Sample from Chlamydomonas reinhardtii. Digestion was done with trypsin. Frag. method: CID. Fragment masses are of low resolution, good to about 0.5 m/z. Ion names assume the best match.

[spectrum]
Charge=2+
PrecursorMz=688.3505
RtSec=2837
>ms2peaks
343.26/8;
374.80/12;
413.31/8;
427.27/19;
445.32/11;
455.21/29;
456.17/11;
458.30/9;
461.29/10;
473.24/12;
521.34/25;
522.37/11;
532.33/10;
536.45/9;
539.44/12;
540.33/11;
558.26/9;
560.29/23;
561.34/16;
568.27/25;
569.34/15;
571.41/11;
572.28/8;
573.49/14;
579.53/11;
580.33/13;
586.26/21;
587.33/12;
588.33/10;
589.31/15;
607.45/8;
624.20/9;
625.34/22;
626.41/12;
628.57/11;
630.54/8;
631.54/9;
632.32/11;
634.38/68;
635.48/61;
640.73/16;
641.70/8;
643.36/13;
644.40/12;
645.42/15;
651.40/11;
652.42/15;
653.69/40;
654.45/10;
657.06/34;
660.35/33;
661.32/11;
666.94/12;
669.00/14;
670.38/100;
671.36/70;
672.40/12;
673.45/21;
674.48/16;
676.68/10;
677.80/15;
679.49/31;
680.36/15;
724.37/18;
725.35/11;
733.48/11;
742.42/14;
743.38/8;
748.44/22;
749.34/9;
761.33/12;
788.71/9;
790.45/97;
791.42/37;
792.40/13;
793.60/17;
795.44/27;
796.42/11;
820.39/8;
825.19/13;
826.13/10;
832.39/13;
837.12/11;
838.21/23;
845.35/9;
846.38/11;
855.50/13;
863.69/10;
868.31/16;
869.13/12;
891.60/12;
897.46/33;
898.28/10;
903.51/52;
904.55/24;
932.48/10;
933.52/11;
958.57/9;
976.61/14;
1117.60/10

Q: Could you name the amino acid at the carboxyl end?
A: That is lysine (K).

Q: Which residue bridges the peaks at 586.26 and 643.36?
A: With a residue mass of 57.02, glycine (G) matches the gap of 57.10.

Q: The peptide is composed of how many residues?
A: 13 residues long.

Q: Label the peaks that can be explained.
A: 521.34: y5, 634.38: y6, 733.48: y7, 790.45: y8, 903.51: y9, 1117.60: y11, 473.24: b4, 586.26: b5, 643.36: b6, 742.42: b7, 855.50: b8, 455.21: b4-18, 568.27: b5-18, 625.34: b6-18, 724.37: b7-18, 558.26: a5, 679.49: prec-18(2+), 456.17: b4-18+i, 522.37: y5+i, 626.41: b6-18+i, 743.38: b7+i, 791.42: y8+i, 904.55: y9+i

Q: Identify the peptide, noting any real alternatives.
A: EEDVIGVLSASEK (99%)

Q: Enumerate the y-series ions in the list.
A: y5, y6, y7, y8, y9 and y11.

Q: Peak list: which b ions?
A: b4, b5, b6, b7 and b8.

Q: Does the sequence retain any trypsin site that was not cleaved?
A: None present.